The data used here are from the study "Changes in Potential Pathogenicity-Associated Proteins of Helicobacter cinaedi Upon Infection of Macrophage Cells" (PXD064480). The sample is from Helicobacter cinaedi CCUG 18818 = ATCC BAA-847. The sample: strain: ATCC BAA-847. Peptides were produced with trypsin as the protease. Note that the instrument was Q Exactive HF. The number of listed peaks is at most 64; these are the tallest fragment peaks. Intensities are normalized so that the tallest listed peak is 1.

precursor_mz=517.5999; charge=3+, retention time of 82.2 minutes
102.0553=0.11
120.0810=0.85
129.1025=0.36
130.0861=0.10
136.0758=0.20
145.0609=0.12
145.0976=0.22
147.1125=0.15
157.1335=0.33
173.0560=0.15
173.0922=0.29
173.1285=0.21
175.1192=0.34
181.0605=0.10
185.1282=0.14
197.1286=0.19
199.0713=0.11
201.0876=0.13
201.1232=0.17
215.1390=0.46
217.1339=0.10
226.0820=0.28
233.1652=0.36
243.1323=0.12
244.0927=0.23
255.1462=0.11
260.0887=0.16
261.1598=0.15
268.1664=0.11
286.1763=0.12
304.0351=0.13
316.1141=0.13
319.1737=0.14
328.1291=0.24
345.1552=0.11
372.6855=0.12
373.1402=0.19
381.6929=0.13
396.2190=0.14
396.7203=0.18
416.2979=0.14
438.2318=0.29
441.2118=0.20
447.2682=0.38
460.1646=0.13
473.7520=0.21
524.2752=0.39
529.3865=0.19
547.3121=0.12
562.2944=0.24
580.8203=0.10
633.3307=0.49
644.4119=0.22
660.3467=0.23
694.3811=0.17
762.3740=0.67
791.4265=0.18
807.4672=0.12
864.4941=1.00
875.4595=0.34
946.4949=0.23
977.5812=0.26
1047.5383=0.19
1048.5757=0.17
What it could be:
1. ENFITALEADKSGR [0.99]
Mods: none
Chemical formula: C66H107N19O24
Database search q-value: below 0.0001
Source protein: Ferric uptake regulation protein (fur, A0AAI8MPE3)
Taxon: Helicobacter cinaedi
Neutral mass: 1549.778 Da
Interpreted peaks: 120.0810 -> immonium F, 762.3740 -> y7, 633.3307 -> y6, 524.2752 -> y10++, 447.2682 -> y4, 875.4595 -> y8, 175.1192 -> y1, 438.2318 -> y8++, 226.0820 -> b2-H2O, 562.2944 -> y5, 946.4949 -> y9, 244.0927 -> b2, 473.7520 -> y9++, 1047.5383 -> y10, 319.1737 -> y3, 381.6929 -> y7++, 316.1141 -> int(EAD), 372.6855 -> y7-H2O++, 286.1763 -> int(ITA), 102.0553 -> a1, 268.1664 -> int(ITA-H2O), 580.8203 -> y11++
Further peaks fit a co-eluting peptide: LSGDEAIGYDIIKR (3+), giving 201.1232 -> b2, 416.2979 -> y3, 644.4119 -> y5, 807.4672 -> y6, 864.4941 -> y7, 977.5812 -> y8